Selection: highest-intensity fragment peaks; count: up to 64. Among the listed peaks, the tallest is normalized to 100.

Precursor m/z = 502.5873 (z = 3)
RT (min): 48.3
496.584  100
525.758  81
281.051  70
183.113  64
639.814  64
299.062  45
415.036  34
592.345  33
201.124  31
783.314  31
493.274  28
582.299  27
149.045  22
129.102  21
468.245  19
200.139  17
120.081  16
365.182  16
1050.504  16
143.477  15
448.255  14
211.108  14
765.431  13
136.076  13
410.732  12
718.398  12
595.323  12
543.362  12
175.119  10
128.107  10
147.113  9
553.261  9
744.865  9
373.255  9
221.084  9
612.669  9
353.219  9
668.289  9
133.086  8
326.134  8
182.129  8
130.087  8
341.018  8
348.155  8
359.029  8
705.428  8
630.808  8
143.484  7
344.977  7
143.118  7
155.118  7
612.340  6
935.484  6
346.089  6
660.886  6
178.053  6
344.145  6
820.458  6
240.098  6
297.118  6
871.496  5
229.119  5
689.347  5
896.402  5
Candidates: {"QVDLDDDIVKW[Dioxidation]K": "90%"}
PTMs: dioxidation on W11; Chemical formula: C66H104N16O24; Bond coverage: 11 of 11; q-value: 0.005; Taxon: Caenorhabditis elegans; Precursor neutral mass: 1504.740 Da; Order taken from the database: none
Marked peaks: 129.102 [y1-18], 130.087 [y1-17], 147.113 [y1], 200.139 [a2], 201.124 [internal DL-28], 211.108 [b2-17], 229.119 [internal DL], 326.134 [b3-17], 344.145 [internal DLD], 346.089 [internal DDD], 348.155 [y2-17], 353.219 [y5^2], 365.182 [y2], 410.732 [y6^2], 468.245 [y7^2], 493.274 [y3], 496.584 [p-18^3], 525.758 [y8^2], 553.261 [b5-18], 582.299 [y9^2], 592.345 [y4], 630.808 [y10-18^2], 639.814 [y10^2], 668.289 [b6-18], 689.347 [y11^2], 705.428 [y5], 783.314 [b7-18], 820.458 [y6], 896.402 [b8-18], 935.484 [y7], 1050.504 [y8]

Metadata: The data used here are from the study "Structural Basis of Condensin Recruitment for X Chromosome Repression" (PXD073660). The sample originates from Caenorhabditis elegans. Sample conditions: treatment: BS3 cross-linking; dose: 0.5 mM BS3; extract: in-gel trypsin digest of cross-linked bands. Digestion: trypsin. Mass spectrometer: Orbitrap Ascend.